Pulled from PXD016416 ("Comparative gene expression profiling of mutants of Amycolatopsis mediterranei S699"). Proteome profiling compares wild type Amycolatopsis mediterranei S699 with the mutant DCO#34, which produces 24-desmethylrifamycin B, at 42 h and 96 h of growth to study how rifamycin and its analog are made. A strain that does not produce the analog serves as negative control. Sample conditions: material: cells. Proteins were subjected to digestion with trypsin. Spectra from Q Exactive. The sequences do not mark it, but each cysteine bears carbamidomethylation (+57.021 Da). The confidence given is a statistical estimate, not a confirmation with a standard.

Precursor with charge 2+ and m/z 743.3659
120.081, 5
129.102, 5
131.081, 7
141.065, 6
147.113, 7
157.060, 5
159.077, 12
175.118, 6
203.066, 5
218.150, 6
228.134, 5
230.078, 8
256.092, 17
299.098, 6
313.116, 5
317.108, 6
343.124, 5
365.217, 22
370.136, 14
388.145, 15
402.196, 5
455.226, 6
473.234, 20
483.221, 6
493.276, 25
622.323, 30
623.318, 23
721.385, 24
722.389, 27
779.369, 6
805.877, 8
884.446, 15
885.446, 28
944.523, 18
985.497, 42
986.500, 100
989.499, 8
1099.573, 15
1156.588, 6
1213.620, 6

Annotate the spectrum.
- y1 +K, 147.113
- y2 +A, 218.150
- y3 +F, 365.217
- y5 +GA, 493.276
- y6 +E, 622.323
- y7 +V, 721.385
- y8 +Y, 884.446
- y9 +T, 985.497
- b2 +AS, 159.077
- b5 +DGG, 388.145
- y1-18, 129.102
- b2-18, 141.065
- b3-18, 256.092
- b4-18, 313.116
- b5-18, 370.136
- b6-18, 483.221
- a2, 131.081
- int SD, 203.066
- int GGI, 228.134
- int DGG, 230.078
- int SDGG, 317.108
- imm F, 120.081

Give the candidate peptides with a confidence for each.
ASDGGITYVEGAFAK
Confidence in the match: secure, 99%

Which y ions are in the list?
y1, y2, y3, y5, y6, y7, y8 and y9.

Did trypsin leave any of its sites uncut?
It has none.

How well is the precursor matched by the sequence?
The mass error is +1.7 ppm, as the calculated m/z is 743.3646.